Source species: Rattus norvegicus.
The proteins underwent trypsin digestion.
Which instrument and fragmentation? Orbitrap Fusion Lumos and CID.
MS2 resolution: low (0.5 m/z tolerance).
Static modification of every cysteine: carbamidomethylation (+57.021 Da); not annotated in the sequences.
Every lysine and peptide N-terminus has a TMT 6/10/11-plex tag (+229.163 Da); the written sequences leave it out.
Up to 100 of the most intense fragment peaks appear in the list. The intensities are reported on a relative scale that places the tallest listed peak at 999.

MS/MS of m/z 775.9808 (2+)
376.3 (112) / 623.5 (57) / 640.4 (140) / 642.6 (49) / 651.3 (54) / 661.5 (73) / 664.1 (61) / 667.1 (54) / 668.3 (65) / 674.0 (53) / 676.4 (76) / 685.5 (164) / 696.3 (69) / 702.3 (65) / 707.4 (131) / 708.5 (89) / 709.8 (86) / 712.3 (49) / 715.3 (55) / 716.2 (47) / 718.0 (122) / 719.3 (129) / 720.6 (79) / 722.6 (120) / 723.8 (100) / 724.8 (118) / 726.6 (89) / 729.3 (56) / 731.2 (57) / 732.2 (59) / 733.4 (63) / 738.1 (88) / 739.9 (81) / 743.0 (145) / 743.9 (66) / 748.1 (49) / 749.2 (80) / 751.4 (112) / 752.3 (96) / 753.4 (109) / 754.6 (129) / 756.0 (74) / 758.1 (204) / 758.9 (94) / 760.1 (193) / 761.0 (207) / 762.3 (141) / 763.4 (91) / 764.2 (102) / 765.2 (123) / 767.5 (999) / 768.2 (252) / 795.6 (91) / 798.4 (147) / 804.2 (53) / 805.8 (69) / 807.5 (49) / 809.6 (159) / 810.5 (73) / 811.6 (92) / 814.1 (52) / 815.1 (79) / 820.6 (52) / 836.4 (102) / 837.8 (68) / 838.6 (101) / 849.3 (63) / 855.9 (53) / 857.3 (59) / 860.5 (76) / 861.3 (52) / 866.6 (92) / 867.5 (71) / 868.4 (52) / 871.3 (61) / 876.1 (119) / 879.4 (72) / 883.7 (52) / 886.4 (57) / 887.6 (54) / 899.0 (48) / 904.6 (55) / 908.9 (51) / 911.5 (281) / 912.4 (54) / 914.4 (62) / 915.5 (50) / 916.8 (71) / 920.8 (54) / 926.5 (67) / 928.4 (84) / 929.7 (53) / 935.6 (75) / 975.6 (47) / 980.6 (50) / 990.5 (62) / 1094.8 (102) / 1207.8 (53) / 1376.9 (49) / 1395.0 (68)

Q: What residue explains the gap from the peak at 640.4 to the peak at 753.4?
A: The difference is 113.0, which corresponds to leucine or isoleucine (L/I), residue mass 113.1.

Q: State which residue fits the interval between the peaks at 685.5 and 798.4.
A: They sit 112.9 apart, and that matches leucine or isoleucine (L/I) (residue mass 113.1).

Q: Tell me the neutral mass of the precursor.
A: The value is 1549.947 Da, the product of (m/z − 1.00728) and 2.

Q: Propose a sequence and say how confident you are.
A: NLNNLLPGLVVR
Confidence: secure, 99%

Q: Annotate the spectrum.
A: 911.5 = b6; 685.5 = b4; 798.4 = b5; 640.4 = y6; 753.4 = y7; 1094.8 = y10; 866.6 = y8; 668.3 = b4-NH3; 623.5 = y6-NH3; 912.4 = b6 13C; 1207.8 = y11; 1376.9 = b11